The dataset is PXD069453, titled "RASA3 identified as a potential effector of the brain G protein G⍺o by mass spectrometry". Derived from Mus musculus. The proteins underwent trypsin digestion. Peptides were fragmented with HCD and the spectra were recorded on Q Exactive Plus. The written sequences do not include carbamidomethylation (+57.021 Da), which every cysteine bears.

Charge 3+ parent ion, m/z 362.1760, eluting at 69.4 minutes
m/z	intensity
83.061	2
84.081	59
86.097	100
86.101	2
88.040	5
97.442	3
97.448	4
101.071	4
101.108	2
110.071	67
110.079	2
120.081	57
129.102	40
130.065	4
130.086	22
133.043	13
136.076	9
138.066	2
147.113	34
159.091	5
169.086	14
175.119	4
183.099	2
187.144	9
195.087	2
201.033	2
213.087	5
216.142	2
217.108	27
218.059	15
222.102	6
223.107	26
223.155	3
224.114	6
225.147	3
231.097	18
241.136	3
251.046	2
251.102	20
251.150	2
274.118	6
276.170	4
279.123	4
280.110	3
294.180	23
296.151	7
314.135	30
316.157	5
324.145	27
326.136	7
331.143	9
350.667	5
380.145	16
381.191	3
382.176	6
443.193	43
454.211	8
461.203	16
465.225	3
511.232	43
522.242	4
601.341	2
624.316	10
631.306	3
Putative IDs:
1) HWHLGCFK (0.99)
Molecular formula: C51H69N15O10S | Calculated mass: 1083.5073 Da | Explained intensity: 70% | Protein's organism: Mus musculus
Annotated peaks:
Imm-K-NH3	84.08
Imm-L/I	86.10
Imm-K	101.11
Imm-H	110.07
Imm-F	120.08
y1-H2O	129.10
y1-NH3	130.09
Imm-C(cam)	133.04
y1	147.11
Imm-W	159.09
internal GC	218.06
b3-H2O 2+	222.10
internal HL-CO	223.16
internal HL	251.15
y2-H2O	276.17
y2	294.18
a2	296.15
b5 2+	316.16
b2	324.15
internal LGC	331.14
y6 2+	381.19
b3-H2O	443.19
y3	454.21
b3	461.20
y4	511.23
y5	624.32
b5	631.31